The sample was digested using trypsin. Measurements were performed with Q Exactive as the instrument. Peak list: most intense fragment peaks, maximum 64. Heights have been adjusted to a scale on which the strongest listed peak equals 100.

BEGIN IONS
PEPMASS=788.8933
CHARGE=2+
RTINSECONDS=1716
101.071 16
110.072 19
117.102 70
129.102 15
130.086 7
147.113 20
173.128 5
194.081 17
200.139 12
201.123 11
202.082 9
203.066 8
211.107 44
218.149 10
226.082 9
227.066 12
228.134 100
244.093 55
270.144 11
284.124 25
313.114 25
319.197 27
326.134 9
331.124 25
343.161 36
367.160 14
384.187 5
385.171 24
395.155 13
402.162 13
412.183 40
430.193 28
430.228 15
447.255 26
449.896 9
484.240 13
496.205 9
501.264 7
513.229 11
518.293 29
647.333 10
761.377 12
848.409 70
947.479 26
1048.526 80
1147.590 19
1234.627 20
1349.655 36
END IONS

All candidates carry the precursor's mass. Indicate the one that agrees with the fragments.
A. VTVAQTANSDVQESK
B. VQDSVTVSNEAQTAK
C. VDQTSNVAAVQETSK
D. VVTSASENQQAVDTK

(B)
Match counts for b and y ions: 2 for A, 16 for B, 3 for C and 1 for D.

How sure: 0.99
Assignments:
m/z 228.134: b2
m/z 1048.526: y10
m/z 848.409: y8
m/z 244.093: int QD
m/z 211.107: b2-17
m/z 412.183: b4-18
m/z 1349.655: y13
m/z 343.161: b3
m/z 518.293: y5
m/z 430.193: b4
m/z 319.197: y3
m/z 947.479: y9
m/z 447.255: y4
m/z 331.124: int QDS
m/z 313.114: int QDS-18
m/z 147.113: y1
m/z 1234.627: y12
m/z 1147.590: y11
m/z 101.071: Q immonium
m/z 430.228: y4-17
m/z 129.102: y1-18
m/z 402.162: int SNEA
m/z 200.139: a2
m/z 761.377: y7
m/z 201.123: y2-17
m/z 218.149: y2
m/z 647.333: y6
m/z 326.134: b3-17
m/z 202.082: int SN
m/z 203.066: int DS
m/z 130.086: y1-17
m/z 501.264: y5-17